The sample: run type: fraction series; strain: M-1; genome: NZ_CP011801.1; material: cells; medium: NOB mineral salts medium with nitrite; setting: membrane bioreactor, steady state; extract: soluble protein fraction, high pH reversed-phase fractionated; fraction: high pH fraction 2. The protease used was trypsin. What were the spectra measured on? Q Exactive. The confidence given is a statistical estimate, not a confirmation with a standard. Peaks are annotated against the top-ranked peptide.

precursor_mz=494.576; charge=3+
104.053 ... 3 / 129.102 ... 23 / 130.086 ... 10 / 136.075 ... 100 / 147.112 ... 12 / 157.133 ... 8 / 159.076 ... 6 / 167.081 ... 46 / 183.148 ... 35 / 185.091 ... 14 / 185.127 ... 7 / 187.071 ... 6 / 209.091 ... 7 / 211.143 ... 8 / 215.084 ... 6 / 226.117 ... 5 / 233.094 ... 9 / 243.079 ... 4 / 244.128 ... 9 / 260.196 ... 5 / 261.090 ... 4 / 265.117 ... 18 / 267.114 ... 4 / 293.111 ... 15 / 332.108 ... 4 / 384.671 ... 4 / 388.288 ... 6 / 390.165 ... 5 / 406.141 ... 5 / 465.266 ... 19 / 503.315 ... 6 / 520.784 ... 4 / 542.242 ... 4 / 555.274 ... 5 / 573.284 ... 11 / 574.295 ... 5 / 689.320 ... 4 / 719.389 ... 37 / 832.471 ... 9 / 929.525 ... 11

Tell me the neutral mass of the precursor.
1480.706 Da. Working: subtract the proton mass 1.00728 from the m/z, then multiply by 3.

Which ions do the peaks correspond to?
  147.112 y1 +K
  260.196 y2 +L
  388.288 y3 +K
  503.315 y4 +D
  719.389 y6 +SE
  832.471 y7 +I
  929.525 y8 +P
  465.266 y8^2
  261.090 b2 +EM
  129.102 y1-H2O
  130.086 y1-NH3
  520.784 y9-H2O^2
  243.079 b2-H2O
  406.141 b3-H2O
  233.094 a2
  183.148 int PI-CO
  211.143 int PI
  244.128 int DK
  265.117 int YE-CO
  293.111 int YE
  332.108 int SED
  390.165 int YEP
  542.242 int PISED
  104.053 M immonium
  136.075 Y immonium

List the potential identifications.
EMYEPISEDKLK
ID confidence: 0.99

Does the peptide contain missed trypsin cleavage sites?
Yes; the enzyme missed 1, after K10.

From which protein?
Glutamate synthase [NADPH] small chain (gltD, A0A0K2GGQ9), residues 29 to 40.

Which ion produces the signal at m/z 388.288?
Peak at m/z 388.288, assigned y3: the last 3 residues (KLK), charge 1+.

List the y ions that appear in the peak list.
y1, y2, y3, y4, y6, y7 and y8.